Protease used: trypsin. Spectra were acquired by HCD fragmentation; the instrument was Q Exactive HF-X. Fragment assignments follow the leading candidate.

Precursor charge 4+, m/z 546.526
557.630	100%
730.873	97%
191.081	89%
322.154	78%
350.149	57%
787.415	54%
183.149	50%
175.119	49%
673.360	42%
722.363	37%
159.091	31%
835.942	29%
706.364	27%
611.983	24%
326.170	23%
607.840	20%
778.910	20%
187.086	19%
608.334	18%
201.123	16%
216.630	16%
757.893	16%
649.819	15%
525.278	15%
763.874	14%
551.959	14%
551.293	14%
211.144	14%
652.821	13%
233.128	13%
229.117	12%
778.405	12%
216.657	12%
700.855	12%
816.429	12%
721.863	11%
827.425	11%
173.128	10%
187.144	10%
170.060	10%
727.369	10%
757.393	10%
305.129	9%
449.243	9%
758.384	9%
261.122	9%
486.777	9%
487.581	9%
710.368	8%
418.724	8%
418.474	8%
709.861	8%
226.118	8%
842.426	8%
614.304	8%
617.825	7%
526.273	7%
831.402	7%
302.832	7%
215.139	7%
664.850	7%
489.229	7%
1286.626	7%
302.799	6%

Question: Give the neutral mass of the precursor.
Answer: It comes to 2182.075 Da, via (m/z − 1.00728) × 4.

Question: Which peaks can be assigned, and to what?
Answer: {"175.119": "y1", "486.777": "y8(2+)", "551.293": "y9(2+)", "607.840": "y10(2+)", "673.360": "y11(2+)", "449.243": "y11(3+)", "730.873": "y12(2+)", "487.581": "y12(3+)", "787.415": "y13(2+)", "525.278": "y13(3+)", "835.942": "y14(2+)", "557.630": "y14(3+)", "418.474": "y14(4+)", "611.983": "y15(3+)", "350.149": "b2", "664.850": "y11-NH3(2+)", "721.863": "y12-H2O(2+)", "722.363": "y12-NH3(2+)", "778.405": "y13-H2O(2+)", "827.425": "y14-NH3(2+)", "322.154": "a2", "183.149": "internal PI-CO", "201.123": "internal ID-CO", "211.144": "internal PI", "226.118": "internal PAG", "229.117": "internal ID", "233.128": "internal YP-CO", "261.122": "internal YP", "326.170": "internal PID", "489.229": "internal YPID", "159.091": "Imm-W", "418.724": "y14(4+) isotope", "778.910": "y13-H2O(2+) isotope"}

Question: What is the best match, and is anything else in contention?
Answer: {"YWYPIDMLERPPAGYRR": "99%"}